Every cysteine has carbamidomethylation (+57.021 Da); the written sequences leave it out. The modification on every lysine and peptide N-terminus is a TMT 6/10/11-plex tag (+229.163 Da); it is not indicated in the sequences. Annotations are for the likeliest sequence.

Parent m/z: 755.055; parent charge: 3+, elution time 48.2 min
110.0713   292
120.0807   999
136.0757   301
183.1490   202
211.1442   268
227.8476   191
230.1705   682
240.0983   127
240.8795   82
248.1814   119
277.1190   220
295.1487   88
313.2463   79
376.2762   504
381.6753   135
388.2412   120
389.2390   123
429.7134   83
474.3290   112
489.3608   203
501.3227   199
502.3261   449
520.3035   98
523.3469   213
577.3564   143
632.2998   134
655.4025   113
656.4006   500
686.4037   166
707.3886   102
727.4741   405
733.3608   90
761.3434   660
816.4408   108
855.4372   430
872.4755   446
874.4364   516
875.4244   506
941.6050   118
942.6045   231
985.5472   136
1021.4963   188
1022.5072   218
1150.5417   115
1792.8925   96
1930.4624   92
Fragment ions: 120.0807 is imm. F; 230.1705 is tag ion; 761.3434 is b4; 874.4364 is b5; 872.4755 is y5; 855.4372 is y5-NH3; 136.0757 is imm. Y; 1022.5072 is b6 M+1; 523.3469 is y2; 1021.4963 is b6; 686.4037 is y3; 985.5472 is y6; 632.2998 is b3; 1150.5417 is b7; 816.4408 is y11 2+; 707.3886 is int(GEYK)
Assignment: QNCELFEQLGEYKF
Reliability: 0.99
Alternatives: none found
PTMs: only the fixed ones; Monoisotopic mass: 2262.1397 Da; Intensity explained: 47%; Protein match: Albumin (ALB, P02768); Protein positions: 414-427; Organism: Homo sapiens

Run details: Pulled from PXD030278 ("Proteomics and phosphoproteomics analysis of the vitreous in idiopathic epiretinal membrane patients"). The biological source of the sample is Homo sapiens. The study characterizes the vitreous proteome and phosphoproteome of patients with idiopathic epiretinal membrane, compared with patients with idiopathic macular hole as controls, to find fibrosis-related biomarkers and therapeutic targets. Samples were TMT-labelled and pooled, with parallel reaction monitoring used for verification. Conditions of this sample: material: vitreous humor. The protease used was trypsin. MS2 spectra: HCD, acquired on Orbitrap Exploris 480.